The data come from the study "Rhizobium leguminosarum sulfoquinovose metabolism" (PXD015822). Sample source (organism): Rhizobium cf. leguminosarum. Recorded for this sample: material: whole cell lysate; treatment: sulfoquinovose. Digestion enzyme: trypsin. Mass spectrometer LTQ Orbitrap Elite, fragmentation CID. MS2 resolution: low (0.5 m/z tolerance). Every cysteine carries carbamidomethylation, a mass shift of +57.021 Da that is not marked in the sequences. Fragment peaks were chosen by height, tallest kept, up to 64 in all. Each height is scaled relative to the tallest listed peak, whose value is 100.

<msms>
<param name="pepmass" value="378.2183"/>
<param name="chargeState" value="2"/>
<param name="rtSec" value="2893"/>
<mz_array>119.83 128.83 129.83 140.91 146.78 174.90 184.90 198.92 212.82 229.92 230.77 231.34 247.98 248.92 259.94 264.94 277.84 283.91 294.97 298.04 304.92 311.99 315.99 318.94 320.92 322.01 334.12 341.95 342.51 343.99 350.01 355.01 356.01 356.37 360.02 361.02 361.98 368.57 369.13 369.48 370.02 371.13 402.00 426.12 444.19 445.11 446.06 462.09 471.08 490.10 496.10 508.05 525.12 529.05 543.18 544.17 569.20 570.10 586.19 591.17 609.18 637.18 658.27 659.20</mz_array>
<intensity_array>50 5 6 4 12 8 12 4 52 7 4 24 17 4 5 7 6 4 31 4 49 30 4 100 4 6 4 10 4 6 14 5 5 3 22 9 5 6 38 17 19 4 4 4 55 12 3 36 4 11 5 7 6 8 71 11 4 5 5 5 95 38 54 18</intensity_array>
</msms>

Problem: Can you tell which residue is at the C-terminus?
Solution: Lysine, written K.

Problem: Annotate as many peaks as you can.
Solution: [(247.98, "y2+ +TK"), (444.19, "y4+ +PV"), (543.18, "y5+ +V"), (658.27, "y6+ +D"), (212.82, "b2+ +PD"), (311.99, "b3+ +V"), (508.05, "b5+ +PV"), (609.18, "b6+ +T"), (426.12, "y4-H2O+"), (525.12, "y5-H2O+"), (490.10, "b5-H2O+"), (591.17, "b6-H2O+"), (184.90, "a2+"), (369.13, "p-H2O++"), (445.11, "y4+ iso1"), (544.17, "y5+ iso1"), (659.20, "y6+ iso1")]

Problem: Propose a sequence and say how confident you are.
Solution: PDVPVTK (very likely, 95%)